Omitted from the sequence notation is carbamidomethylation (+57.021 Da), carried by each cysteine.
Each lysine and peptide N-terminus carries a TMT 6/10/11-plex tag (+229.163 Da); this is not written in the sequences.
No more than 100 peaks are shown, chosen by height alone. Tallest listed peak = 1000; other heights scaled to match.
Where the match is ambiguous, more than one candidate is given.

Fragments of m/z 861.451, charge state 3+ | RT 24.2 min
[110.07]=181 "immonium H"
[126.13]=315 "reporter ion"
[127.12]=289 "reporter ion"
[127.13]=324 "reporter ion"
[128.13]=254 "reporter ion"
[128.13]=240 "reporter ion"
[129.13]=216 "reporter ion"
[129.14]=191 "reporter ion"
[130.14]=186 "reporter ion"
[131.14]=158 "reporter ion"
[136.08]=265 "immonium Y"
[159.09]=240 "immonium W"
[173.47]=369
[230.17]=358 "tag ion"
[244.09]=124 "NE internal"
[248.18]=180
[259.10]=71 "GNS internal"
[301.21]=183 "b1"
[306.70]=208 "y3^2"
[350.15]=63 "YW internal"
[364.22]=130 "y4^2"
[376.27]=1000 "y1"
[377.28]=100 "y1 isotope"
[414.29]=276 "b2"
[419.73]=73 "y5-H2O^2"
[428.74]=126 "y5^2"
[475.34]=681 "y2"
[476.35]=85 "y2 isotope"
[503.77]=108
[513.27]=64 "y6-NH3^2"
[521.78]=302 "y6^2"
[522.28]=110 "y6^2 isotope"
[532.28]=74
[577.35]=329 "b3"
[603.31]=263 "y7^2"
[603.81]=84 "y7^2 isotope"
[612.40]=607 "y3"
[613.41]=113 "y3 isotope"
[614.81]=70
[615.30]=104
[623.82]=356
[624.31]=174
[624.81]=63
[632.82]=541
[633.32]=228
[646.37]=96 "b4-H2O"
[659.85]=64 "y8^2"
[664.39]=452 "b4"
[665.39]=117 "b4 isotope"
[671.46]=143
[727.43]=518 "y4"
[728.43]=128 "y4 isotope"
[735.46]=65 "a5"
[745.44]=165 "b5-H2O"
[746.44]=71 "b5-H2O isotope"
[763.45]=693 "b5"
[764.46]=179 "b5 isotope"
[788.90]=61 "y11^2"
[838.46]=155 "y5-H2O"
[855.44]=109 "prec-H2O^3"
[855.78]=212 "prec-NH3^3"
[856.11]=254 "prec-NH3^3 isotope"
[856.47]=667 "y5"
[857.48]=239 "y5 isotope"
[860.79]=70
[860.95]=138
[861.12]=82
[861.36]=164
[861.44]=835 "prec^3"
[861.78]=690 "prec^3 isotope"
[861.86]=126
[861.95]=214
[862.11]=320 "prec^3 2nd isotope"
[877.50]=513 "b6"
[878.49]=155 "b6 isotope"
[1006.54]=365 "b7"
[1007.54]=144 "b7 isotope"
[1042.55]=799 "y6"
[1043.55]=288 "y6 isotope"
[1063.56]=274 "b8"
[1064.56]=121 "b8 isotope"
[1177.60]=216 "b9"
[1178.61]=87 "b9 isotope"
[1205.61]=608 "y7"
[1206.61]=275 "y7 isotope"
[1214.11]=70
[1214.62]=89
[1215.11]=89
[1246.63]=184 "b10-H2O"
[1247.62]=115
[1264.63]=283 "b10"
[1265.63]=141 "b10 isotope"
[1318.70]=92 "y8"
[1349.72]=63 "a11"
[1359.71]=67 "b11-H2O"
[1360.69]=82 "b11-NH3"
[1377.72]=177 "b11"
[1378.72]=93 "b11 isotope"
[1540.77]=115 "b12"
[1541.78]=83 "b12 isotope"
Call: AIYSVNEGNSLYWEDHVK
Match probability: 90%
Theoretical neutral mass: 2581.3218 Da; Bonds covered: 17 of 17; From protein: Fructose-1,6-bisphosphatase (CTHT_0042460, G0SAJ0); Taxon: Chaetomium thermophilum; Precursor neutral mass: 2581.331 Da; Residues the ladder does not order: none

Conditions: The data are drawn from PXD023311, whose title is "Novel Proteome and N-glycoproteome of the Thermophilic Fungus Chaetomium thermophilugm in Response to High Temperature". The biological material was derived from Thermochaetoides thermophila. Conditions of this sample: strain: CGMCC 3.17990; material: mycelium; medium: CCM medium; time: 3 days growth; temperature: 30, 50 and 55 °C mixed in one TMT set; fraction: 17. Cleavage enzyme: trypsin. Spectra were acquired by HCD fragmentation; the instrument was Q Exactive Plus.